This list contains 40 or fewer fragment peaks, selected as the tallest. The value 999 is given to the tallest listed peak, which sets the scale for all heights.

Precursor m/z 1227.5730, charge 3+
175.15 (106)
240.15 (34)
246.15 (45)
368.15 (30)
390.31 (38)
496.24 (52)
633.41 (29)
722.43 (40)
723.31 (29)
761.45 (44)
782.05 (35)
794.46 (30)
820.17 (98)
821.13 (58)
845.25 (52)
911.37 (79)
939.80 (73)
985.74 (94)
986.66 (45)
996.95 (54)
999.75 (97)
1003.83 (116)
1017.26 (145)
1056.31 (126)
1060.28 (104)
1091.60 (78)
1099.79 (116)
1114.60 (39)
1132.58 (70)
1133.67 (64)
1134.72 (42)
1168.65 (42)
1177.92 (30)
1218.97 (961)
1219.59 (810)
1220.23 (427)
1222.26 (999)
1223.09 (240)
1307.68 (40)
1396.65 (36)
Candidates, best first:
  RLSENNCSLDDWEIGAGHLSSSAFNSEKNESKR, confident
Modifications: none
Theoretical neutral mass: 3679.6921 Da
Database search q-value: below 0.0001
From protein: LIM domain and actin-binding protein 1 (Lima1, Q9ERG0)
Residues: 223-255
Protein's organism: Mus musculus
Neutral mass: 3679.697 Da
Stretches of unproven order: R1-D10, D11-E13, G15-A16, S22-A23, N25-E27, N29-E30, S31-K32
Assigned peaks:
175.15 (106) "y1"
240.15 (34) "?"
246.15 (45) "?"
368.15 (30) "?"
390.31 (38) "y3"
496.24 (52) "?"
633.41 (29) "y5"
722.43 (40) "?"
723.31 (29) "?"
761.45 (44) "y6"
782.05 (35) "b13^2"
794.46 (30) "?"
820.17 (98) "?"
821.13 (58) "?"
845.25 (52) "?"
911.37 (79) "y16^2"
939.80 (73) "y17^2"
985.74 (94) "?"
986.66 (45) "?"
996.95 (54) "?"
999.75 (97) "b18^2"
1003.83 (116) "y19^2"
1017.26 (145) "b28^3 or b9"
1056.31 (126) "b19^2"
1060.28 (104) "y20^2"
1091.60 (78) "y9"
1099.79 (116) "b20^2"
1114.60 (39) "b10-H2O"
1132.58 (70) "b10"
1133.67 (64) "b10+i"
1134.72 (42) "?"
1168.65 (42) "?"
1177.92 (30) "?"
1218.97 (961) "?"
1219.59 (810) "a11"
1220.23 (427) "?"
1222.26 (999) "b23^2"
1223.09 (240) "?"
1307.68 (40) "?"
1396.65 (36) "y12"

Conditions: Derived from Mus musculus. The sample: strain: TX1072 female embryonic stem cell line or derived clone; material: embryonic stem cell nuclear extract; extract: anti-FLAG immunoprecipitation, on-bead digest. Protease used: trypsin. For these measurements the instrument was Orbitrap Fusion and fragmentation was done by HCD. The fragment scans are low resolution (about ±0.5 m/z).